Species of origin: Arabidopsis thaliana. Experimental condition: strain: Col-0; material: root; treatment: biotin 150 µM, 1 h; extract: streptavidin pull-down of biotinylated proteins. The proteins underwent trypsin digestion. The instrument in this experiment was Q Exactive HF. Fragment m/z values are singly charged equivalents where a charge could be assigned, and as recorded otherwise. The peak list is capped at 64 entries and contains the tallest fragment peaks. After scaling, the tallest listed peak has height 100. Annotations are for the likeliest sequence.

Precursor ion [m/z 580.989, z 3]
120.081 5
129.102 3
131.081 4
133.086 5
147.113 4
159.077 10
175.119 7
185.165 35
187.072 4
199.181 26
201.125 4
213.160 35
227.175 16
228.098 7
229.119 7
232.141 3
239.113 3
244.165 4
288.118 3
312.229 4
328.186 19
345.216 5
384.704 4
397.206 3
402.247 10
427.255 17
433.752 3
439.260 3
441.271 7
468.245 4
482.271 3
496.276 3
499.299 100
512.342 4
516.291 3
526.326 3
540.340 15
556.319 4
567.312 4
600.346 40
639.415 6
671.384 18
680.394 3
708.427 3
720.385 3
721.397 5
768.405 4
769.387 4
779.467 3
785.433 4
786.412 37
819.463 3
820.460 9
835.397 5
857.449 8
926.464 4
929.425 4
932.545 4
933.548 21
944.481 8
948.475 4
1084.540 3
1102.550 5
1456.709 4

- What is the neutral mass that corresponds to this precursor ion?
  1739.945 Da = 3 × (m/z − 1.00728).

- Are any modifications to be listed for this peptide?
  Yes - deamidation on N11.

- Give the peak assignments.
  175.119 y1; 232.141 y2; 402.247 y4; 499.299 y5; 600.346 y6; 671.384 y7; 786.412 y8; 857.449 y9; 944.481 y10; 1102.550 y12; 213.160 b2; 312.229 b3; 427.255 b4; 540.340 b5; 639.415 b6; 482.271 y5-NH3; 768.405 y8-H2O; 769.387 y8-NH3; 384.704 y8-H2O++; 926.464 y10-H2O; 1084.540 y12-H2O; 708.427 b7-H2O; 779.467 b8-H2O; 185.165 a2; 512.342 a5; 131.081 int. SA-CO; 159.077 int. SA; 187.072 int. AN(deam); 201.125 int. DI-CO; 229.119 int. DI; 288.118 int. N(deam)AT; 328.186 int. LVD; 441.271 int. LVDI

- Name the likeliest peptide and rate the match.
  VLVDIVSASAN(deam)ATPGLGR (confidence 0.99)